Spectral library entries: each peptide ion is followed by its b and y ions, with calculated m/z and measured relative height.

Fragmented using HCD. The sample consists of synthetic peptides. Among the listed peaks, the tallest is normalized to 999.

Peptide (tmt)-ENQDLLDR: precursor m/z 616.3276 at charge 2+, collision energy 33
175.12	999	y1+
290.15	50	y2+
359.21	150	b1+
403.23	30	y3+
473.26	50	b2+
516.31	490	y4+
601.31	50	b3+
631.34	20	y5+
716.34	380	b4+
759.40	10	y6+
829.43	100	b5+
873.44	40	y7+
942.51	40	b6+
1057.54	140	b7+

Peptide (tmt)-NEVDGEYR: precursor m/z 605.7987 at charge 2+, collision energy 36
175.12	330	y1+
338.18	999	y2+
344.21	100	b1+
473.26	250	b2+
524.25	809	y4+
572.32	130	b3+
639.27	60	y5+
687.35	709	b4+
738.34	110	y6+
744.37	210	b5+
867.38	70	y7+
873.42	749	b6+
1036.48	110	b7+

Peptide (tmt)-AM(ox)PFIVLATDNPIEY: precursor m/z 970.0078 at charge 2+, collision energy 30
182.08	50	y1+
301.21	70	b1+
311.12	100	y2+
448.24	300	b2+
521.26	400	y4+
692.36	260	b4+
805.45	699	b5+
904.52	999	b6+
1017.60	589	b7+
1088.64	460	b8+
1189.69	100	b9+
1304.71	160	b10+
1418.76	270	b11+

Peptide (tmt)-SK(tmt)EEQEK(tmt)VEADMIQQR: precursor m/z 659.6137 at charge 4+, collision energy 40
175.12	440	y1+
303.18	80	y2+
317.20	60	b1+
337.73	30	b2++
402.26	130	b3++
431.24	100	y3+
466.78	140	b4++
516.31	140	b7+++
530.81	110	b5++
544.32	90	y4+
549.33	70	b8+++
592.34	130	b9+++
595.33	160	b6++
616.02	50	b10+++
654.36	999	b11+++
674.46	20	b2+
675.36	619	y5+
698.04	110	b12+++
723.90	70	y10++
735.74	20	b13+++
773.75	20	y15+++
773.96	30	b7++
778.43	30	b14+++
788.42	30	y11++
790.39	100	y6+
821.11	100	b15+++
852.45	40	y12++
861.42	220	y7+
888.01	30	b9++
916.97	40	y13++
923.53	10	b10++
932.55	40	b4+
981.04	200	b11++
990.47	210	y8+
1046.56	40	b12++
1060.60	30	b5+
1089.54	140	y9+
1189.65	40	b6+

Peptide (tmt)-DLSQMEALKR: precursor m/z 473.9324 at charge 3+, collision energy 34
175.12	629	y1+
244.17	130	y4++
303.21	150	y2+
345.20	280	b1+
374.21	90	y6++
416.30	140	y3+
458.28	609	b2+
487.34	999	y4+
545.31	649	b3+
616.38	959	y5+
673.37	979	b4+
747.42	669	y6+
804.41	150	b5+

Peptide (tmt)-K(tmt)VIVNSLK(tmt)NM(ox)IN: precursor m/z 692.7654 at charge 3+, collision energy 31
133.06	94	y1+
246.14	94	y2+
294.22	113	b1++
343.75	358	b2++
393.18	38	y3+
400.29	999	b3++
449.83	697	b4++
506.85	490	b5++
507.22	57	y4+
532.80	19	y7++
550.37	509	b6++
587.43	57	b1+
589.82	19	y8++
606.91	283	b7++
686.50	57	b2+
785.54	283	b8++
799.58	38	b3+
842.56	113	b9++
864.48	94	y5+
898.65	38	b4+
916.08	75	b10++
972.62	19	b11++
977.57	38	y6+
1012.69	38	b5+
1064.60	38	y7+
1178.64	57	y8+
1277.71	19	y9+

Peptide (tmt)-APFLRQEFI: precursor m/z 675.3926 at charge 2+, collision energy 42
132.10	80	y1+
279.17	150	y2+
301.21	999	b1+
398.26	90	b2+
407.76	270	b5++
471.79	50	b6++
536.31	170	b7++
545.33	859	b3+
609.85	30	b8++
658.41	340	b4+
692.37	90	y5+
805.46	50	y6+
814.51	40	b5+
952.53	50	y7+
1049.58	420	y8+

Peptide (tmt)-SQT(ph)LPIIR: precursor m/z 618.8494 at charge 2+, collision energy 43
175.12	999	y1+
288.20	100	y2+
317.20	240	b1+
401.29	30	y3+
445.26	150	b2+
498.34	310	y4+
611.42	180	y5+

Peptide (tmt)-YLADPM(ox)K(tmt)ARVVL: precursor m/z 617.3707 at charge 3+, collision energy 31
393.23	55	b1+
506.32	37	b2+
577.35	19	b3+
579.87	999	y8++
692.38	796	b4+

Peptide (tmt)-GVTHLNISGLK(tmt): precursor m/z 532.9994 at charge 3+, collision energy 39
287.19	20	b1+
312.69	999	b4++
369.23	290	b5++
376.28	350	y1+
386.26	160	b2+
426.25	819	b6++
482.79	60	b7++
487.31	709	b3+
489.36	100	y2+
526.31	10	b8++
546.38	410	y3+
554.82	10	b9++
624.37	529	b4+
633.41	869	y4+
737.45	50	b5+
746.50	190	y5+
851.49	30	b6+
860.54	220	y6+
973.62	20	y7+

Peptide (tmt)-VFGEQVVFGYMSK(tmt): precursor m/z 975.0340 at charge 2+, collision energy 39
329.24	899	b1+
376.28	360	y1+
463.31	410	y2+
476.31	350	b2+
533.33	250	b3+
594.35	260	y3+
662.37	629	b4+
757.41	120	y4+
790.43	999	b5+
814.43	280	y5+
889.50	509	b6+
961.50	280	y6+
988.57	220	b7+
1060.57	160	y7+
1135.63	60	b8+
1159.64	40	y8+
1192.66	60	b9+
1287.70	20	y9+
1355.72	20	b10+
1473.76	20	y11+
1620.83	10	y12+

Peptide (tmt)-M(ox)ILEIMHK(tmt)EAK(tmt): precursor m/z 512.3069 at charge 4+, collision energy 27
357.56	294	y5+++
376.28	176	y1+
401.24	235	y6+++
438.94	176	y7+++
447.31	118	y2+
467.31	529	y4++
490.29	176	b2+
490.96	294	b8+++
533.97	118	b9+++
535.84	999	y5++
557.30	59	b7++
576.36	235	y3+
601.36	470	y6++
657.90	118	y7++
722.42	118	y8++
732.42	235	b4+
845.50	118	b5+
976.54	59	b6+

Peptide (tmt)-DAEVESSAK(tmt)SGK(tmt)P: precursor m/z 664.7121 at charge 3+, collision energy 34
116.07	49	y1+
345.20	999	b1+
416.23	317	b2+
473.33	122	y2+
487.82	341	y5++
523.34	317	y6++
530.35	317	y3+
545.28	731	b3+
566.86	268	y7++
610.37	999	y8++
617.38	950	y4+
644.35	390	b4+
674.90	439	y9++
688.38	585	b9++
724.43	365	y10++
731.89	219	b10++
760.40	122	b11++
773.39	341	b5+
788.95	195	y11++
824.47	536	y12++
947.45	49	b7+
974.64	49	y5+
1018.49	49	b8+
1348.78	24	y9+

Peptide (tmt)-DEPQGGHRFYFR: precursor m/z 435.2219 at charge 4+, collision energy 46
175.12	310	y1+
309.16	10	y6+++
322.19	70	y2+
345.20	999	b1+
394.71	10	y5++
422.22	10	y10+++
463.24	20	y6++
474.24	519	b2+
485.25	70	y3+
491.75	10	y7++
520.26	60	y8++
571.29	40	b3+
632.32	190	y4+